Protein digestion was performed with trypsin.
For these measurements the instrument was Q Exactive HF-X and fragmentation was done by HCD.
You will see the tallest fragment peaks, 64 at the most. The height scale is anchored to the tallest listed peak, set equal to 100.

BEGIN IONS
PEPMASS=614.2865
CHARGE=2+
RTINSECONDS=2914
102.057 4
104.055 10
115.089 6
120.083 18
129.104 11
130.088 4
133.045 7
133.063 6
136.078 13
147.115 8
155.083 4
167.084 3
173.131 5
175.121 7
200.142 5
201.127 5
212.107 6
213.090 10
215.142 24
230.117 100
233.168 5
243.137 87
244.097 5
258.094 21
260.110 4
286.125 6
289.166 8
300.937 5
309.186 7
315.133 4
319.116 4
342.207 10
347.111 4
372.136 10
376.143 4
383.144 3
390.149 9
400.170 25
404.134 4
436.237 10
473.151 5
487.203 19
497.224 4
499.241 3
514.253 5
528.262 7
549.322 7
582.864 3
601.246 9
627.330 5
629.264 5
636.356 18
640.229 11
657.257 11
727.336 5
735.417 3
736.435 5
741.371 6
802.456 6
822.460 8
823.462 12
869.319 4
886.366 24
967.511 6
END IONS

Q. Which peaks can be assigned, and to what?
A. 102.057 (E immonium), 104.055 (M immonium), 133.045 (C(cam) immonium), 133.063 (y1), 155.083 (int. PG), 212.107 (y2-H2O), 213.090 (y2-NH3), 215.142 (a2), 230.117 (y2), 243.137 (b2), 258.094 (int. PC[Carbamidomethyl]), 286.125 (int. PGM), 342.207 (b3), 372.136 (y3-H2O), 390.149 (y3), 400.170 (int. PGMN), 487.203 (y4), 497.224 (int. PGMNP), 601.246 (y5), 627.330 (b6), 657.257 (int. PGMNPC[Carbamidomethyl]), 741.371 (b7), 886.366 (y8)

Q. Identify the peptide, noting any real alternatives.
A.
1) LEVPGMNPC[Carbamidomethyl]PN (prob. 0.99)

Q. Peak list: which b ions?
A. b2, b3, b6 and b7.